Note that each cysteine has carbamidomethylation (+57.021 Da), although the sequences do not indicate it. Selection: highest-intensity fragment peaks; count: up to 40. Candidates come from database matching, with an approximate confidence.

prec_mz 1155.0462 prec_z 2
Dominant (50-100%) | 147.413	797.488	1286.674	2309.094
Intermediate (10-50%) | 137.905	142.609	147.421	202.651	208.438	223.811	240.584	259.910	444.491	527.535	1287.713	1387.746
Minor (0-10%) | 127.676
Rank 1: [Gln->pyro-Glu]-QWEEQHTTPNYDPIPTLTR [weak, 60%]; else another sequence or form [weak, 40%]
Matched peaks: 797.488 [y7]; 1286.674 [y11]; 1387.746 [y12]; 2309.094 [prec]

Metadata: The study's record names Spodoptera frugiperda and Trichoplusia ni. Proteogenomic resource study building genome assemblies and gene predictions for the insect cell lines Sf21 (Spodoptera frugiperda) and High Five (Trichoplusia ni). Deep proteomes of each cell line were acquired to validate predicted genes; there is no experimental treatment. The enzyme used for digestion was trypsin. The software merged each recognised isotope cluster into one peak at charge 1.